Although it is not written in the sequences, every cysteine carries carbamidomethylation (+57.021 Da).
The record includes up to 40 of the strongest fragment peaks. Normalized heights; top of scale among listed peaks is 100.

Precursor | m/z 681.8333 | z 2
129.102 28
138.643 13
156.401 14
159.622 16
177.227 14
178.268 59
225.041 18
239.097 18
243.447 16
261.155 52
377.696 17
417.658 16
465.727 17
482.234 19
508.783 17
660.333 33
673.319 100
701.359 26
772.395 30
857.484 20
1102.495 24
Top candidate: [Carbamyl]-RAVETTAQSDNK
Reliability: speculative
Close rivals: -
Peaks accounted for:
129.10,y1-H2O
261.16,y2
377.70,b7-H2O++
482.23,b4-NH3
673.32,prec-NH3++
701.36,b6
772.40,b7
1102.50,b10

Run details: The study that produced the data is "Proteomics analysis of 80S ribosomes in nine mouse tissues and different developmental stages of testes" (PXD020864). Source species: Mus musculus. Experimental condition: material: kidney; time: adult; extract: 80S ribosome (monosome) proteins. Peptides were produced with trypsin as the protease. Precursors were fragmented using HCD; instrument: Orbitrap Fusion Lumos.